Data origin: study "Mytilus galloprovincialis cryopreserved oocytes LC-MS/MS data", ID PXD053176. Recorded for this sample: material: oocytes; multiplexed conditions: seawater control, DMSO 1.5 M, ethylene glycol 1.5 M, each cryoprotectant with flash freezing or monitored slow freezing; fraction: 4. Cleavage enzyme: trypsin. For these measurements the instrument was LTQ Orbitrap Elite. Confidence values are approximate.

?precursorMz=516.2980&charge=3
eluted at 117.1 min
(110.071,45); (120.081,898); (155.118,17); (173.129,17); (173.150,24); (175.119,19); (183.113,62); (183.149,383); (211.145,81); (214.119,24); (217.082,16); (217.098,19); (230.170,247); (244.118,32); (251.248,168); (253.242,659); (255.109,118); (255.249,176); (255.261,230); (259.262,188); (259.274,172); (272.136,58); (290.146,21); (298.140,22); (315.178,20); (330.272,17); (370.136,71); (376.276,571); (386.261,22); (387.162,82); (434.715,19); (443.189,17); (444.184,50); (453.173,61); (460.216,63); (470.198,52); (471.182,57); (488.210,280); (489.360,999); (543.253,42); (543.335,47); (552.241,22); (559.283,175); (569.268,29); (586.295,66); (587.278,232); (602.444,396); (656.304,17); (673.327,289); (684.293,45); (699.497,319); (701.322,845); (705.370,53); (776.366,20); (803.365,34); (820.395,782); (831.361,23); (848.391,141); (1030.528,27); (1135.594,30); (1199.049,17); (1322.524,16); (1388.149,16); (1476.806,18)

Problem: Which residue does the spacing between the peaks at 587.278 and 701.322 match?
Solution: The observed gap, 114.044, agrees with the residue mass of asparagine (N), 114.043.

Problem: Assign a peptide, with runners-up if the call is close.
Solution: DRDTVNFPILK[TMT6plex]
P(correct): 99%

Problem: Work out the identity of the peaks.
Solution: 376.276 y1, 489.360 y2, 602.444 y3, 699.497 y4, 272.136 b2, 387.162 b3, 488.210 b4, 587.278 b5, 701.322 b6, 848.391 b7, 255.109 b2-NH3, 370.136 b3-NH3, 470.198 b4-H2O, 471.182 b4-NH3, 569.268 b5-H2O, 684.293 b6-NH3, 831.361 b7-NH3, 460.216 a4, 559.283 a5, 673.327 a6, 820.395 a7, 183.149 int PI-CO, 211.145 int PI, 214.119 int VN, 217.082 int DT, 120.081 imm F, 230.170 tag ion

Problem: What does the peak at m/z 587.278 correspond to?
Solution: Peak at m/z 587.278, assigned b5: the first 5 residues (DRDTV), charge 1+.

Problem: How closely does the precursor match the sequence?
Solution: Taking 516.2979 as the calculated m/z, the error equals +0.3 ppm.

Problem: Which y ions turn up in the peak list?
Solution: y1, y2, y3 and y4.